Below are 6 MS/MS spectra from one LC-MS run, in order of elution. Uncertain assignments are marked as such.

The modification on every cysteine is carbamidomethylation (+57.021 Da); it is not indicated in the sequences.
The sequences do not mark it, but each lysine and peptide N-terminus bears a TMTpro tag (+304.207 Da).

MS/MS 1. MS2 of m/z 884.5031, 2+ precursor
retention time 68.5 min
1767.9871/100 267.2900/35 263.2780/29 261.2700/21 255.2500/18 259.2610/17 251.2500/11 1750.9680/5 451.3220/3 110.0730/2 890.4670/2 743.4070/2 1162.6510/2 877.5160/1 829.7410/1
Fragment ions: prec at 1767.99, y1 at 451.32, immonium H at 110.07, b5 at 890.47, b4 at 743.41, y7 at 1162.65
Top candidate: TAEHFQEAVK (0.90)
Error: +5.9 ppm
Explained intensity: 44%
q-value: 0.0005
Order not shown by the fragments: T1-E3, Q6-V9

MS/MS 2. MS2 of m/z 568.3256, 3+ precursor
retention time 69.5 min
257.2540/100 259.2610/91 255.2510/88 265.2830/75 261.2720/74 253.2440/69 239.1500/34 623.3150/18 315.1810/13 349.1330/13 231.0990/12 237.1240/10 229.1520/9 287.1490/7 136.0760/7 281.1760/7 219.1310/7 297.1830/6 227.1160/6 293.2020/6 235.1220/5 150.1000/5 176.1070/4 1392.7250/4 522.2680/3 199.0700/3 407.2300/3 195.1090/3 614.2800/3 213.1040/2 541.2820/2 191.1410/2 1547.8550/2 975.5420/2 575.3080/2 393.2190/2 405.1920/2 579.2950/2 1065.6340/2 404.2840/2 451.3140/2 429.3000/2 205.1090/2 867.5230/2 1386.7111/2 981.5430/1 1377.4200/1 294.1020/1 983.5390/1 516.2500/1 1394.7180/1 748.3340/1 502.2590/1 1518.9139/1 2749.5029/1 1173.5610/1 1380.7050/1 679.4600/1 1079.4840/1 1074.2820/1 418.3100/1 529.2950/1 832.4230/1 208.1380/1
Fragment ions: y5 at 623.32, y4 at 522.27, y3 at 393.22, b1 at 404.28
Top candidate: VKEDTEFAR (0.90)
Error: +0.2 ppm
Explained intensity: 3%
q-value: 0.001
Order not shown by the fragments: K2-D4, F7-R9

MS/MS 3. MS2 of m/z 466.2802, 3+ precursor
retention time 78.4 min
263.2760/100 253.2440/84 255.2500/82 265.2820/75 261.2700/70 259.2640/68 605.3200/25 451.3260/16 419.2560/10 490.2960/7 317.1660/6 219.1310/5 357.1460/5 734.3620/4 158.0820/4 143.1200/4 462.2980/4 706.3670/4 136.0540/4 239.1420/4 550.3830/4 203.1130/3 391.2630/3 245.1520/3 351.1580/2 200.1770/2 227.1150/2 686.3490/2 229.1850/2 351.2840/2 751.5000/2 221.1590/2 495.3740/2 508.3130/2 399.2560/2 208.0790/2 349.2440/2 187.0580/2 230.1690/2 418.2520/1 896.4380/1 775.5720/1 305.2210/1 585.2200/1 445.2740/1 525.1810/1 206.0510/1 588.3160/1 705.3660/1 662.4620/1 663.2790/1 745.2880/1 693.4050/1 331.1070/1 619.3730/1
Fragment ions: b3 at 605.32, y1 at 451.33, b1 at 419.26, b2 at 490.30, b4 at 734.36, a2 at 462.30, a4 at 706.37, y2 at 550.38, a1 at 391.26, y5-H2O(2+) at 445.27
Top candidate: NADELVK (0.90)
Error: -2.2 ppm
Explained intensity: 12%
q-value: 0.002
Order not shown by the fragments: none

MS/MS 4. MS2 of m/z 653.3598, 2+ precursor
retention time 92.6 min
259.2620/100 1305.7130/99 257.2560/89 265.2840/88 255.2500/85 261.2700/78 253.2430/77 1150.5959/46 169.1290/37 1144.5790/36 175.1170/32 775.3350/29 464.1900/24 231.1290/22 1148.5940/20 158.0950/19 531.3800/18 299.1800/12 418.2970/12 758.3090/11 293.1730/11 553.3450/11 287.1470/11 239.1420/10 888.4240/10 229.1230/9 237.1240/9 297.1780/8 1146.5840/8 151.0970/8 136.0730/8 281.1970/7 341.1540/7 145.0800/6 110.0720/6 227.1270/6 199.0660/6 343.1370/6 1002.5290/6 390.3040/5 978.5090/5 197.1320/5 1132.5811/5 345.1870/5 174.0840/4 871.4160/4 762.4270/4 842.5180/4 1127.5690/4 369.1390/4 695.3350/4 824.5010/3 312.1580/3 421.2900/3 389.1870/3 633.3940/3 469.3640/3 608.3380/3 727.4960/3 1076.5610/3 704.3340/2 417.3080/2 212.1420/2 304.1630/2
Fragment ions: prec at 1305.71, y1 at 175.12, y6 at 775.34, y3 at 464.19, y1-NH3 at 158.10, b2 at 531.38, b1 at 418.30, y6-NH3 at 758.31, y7 at 888.42, a1 at 390.30, b5 at 842.52, b4 at 727.50, y2 at 304.16
Top candidate: LLPVDCER (0.90)
Error: -2.5 ppm
Explained intensity: 23%
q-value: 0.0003
Order not shown by the fragments: P3-V4

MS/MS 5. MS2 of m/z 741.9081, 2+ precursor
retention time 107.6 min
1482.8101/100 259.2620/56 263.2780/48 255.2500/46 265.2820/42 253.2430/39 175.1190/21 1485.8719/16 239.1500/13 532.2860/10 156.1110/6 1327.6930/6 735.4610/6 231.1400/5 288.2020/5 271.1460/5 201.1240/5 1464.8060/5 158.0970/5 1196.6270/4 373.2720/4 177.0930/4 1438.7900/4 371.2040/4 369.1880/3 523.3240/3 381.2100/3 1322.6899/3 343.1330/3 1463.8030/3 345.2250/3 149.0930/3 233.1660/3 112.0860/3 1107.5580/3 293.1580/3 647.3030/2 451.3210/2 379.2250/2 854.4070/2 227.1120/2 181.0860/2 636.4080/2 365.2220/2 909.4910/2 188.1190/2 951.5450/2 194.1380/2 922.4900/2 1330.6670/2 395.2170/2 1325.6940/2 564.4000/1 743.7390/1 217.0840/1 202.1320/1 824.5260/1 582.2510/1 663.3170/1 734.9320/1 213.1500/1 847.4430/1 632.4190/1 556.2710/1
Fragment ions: prec at 1482.81, y1 at 175.12, b4 at 735.46, y2 at 288.20, b2 at 523.32, immonium R-NH3 at 112.09, y9 at 1107.56, y5 at 647.30, b3 at 636.41, b6 at 951.55
Top candidate: AFIVTDEDIR (0.90)
Error: -2.3 ppm
Explained intensity: 27%
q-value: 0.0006
Order not shown by the fragments: E7-D8

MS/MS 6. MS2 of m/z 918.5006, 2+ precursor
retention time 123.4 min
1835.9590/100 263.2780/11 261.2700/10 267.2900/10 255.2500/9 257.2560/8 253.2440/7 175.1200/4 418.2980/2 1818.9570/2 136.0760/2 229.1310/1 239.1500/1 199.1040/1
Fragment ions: y1 at 175.12, b1 at 418.30, y2-NH3 at 229.13
Top candidate: LQSPFILDEDQAR (0.60)

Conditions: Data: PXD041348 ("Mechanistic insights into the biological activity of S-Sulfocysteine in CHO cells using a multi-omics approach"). Species sampled: Cricetulus griseus. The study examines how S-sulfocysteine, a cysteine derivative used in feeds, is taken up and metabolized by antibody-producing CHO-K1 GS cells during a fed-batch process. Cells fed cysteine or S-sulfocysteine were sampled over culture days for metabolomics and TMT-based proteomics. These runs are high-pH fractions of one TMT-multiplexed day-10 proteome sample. Experimental condition: run type: fraction series; strain: CHO-K1 GS; material: cells; extract: tryptic peptides, high pH reversed-phase fraction; fraction: fraction 2. Protease used: trypsin. MS/MS acquired on timsTOF Pro.